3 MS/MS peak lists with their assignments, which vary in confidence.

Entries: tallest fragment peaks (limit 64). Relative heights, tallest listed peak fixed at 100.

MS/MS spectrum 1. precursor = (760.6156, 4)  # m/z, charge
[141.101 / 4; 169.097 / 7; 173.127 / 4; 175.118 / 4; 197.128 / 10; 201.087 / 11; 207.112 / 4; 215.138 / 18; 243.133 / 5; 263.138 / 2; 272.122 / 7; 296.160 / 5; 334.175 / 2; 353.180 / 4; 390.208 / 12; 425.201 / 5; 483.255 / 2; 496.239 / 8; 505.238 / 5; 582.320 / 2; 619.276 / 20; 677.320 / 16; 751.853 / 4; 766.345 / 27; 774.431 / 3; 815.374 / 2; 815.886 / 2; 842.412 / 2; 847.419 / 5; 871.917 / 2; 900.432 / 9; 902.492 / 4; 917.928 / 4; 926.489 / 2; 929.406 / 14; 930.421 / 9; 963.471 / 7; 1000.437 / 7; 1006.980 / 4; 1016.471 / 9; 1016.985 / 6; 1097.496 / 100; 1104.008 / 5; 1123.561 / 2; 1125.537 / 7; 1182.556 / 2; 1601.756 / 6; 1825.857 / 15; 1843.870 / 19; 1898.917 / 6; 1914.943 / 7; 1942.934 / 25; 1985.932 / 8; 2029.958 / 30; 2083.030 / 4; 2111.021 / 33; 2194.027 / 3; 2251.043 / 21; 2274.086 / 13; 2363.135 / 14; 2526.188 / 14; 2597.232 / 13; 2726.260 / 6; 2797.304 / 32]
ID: unknown
Observed mass: 3038.433 Da

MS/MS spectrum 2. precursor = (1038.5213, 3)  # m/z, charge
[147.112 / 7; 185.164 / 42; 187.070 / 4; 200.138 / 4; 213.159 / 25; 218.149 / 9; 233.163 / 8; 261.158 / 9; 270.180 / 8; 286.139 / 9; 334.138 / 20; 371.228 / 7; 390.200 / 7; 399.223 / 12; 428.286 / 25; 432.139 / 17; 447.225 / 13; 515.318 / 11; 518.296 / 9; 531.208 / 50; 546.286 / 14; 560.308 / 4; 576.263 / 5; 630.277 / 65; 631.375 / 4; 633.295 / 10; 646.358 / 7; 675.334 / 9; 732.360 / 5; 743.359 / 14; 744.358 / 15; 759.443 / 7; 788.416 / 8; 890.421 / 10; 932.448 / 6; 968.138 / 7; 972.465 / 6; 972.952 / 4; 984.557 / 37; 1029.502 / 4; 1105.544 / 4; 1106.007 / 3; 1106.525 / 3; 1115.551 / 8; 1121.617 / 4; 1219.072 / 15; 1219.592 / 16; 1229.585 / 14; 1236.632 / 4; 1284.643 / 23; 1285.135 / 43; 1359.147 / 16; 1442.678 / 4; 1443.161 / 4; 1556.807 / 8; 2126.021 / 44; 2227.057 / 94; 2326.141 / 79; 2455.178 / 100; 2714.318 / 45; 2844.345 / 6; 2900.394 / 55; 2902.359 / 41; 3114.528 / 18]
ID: LVGEFLEVTCINP[Oxidation]T[Dehydrated]FICDHPQIMSPLAK 40%
Observed mass: 3112.542 Da
Fragment assignments: y1 147.11; a2 185.16; internal-GE 187.07; y2-18 200.14; b2 213.16; y2 218.15; internal-FL-28 233.16; internal-FL 261.16; b3 270.18; internal-VGE 286.14; internal-GEF 334.14; a4 371.23; internal-EFL 390.20; b4 399.22; y4 428.29; internal-GEFL 447.23; y5 515.32; a5 518.30; b5 546.29; y6 646.36; y7 759.44; b7 788.42; y9 984.56; y10 1121.62; y22-18^2 1219.07; y11-17 1219.59; y11 1236.63; y23^2 1284.64; y23^2 iso1 1285.14; y26-17^2 1442.68; y19 2126.02; b20 2227.06; y21 2326.14; y22 2455.18; y25 2844.35

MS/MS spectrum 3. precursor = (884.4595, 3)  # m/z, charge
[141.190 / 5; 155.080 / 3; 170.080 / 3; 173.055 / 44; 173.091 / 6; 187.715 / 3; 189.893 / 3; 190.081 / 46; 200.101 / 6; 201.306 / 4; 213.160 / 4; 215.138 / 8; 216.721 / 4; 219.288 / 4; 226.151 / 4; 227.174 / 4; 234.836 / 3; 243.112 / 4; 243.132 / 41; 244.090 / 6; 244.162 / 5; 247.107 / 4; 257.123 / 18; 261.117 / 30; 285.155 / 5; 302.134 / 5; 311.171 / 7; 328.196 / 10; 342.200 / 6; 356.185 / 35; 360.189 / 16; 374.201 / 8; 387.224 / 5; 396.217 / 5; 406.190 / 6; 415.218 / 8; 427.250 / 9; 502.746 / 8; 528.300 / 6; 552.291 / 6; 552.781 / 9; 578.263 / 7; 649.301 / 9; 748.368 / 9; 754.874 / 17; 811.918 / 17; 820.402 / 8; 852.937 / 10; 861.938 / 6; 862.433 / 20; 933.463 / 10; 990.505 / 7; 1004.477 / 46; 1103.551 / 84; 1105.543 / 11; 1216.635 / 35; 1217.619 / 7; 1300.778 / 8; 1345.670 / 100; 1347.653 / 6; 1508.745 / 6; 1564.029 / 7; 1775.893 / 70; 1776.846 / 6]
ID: VGAGAPVYM[Oxidation]AAVLEYLTAEILELAGN 90%
Observed mass: 2650.357 Da
Peptide ends: one end was not made by the enzyme
Fragment assignments: internal-TA-18 155.08; y2-17 173.06; internal-TA 173.09; y2 190.08; internal-AGA 200.10; internal-VL 213.16; internal-LT 215.14; internal-IL 227.17; internal-LE 243.13; y3-17 244.09; internal-GAGA 257.12; y3 261.12; b4 285.16; internal-TAE 302.13; internal-VLE 342.20; internal-PVY 360.19; y4 374.20; internal-LTAE 415.22; internal-AEIL 427.25; internal-PVYM[Oxidation]A 578.26; internal-PVYM[Oxidation]AA 649.30; b10 933.46; b11 1004.48; b12 1103.55; b13 1216.64; b14 1345.67; b15 1508.75; b18-18 1775.89

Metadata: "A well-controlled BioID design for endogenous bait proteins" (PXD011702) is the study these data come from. Material from Homo sapiens was analysed. The peptides result from digestion with trypsin. MS instrument: Q Exactive. The software merged each recognised isotope cluster into one peak at charge 1.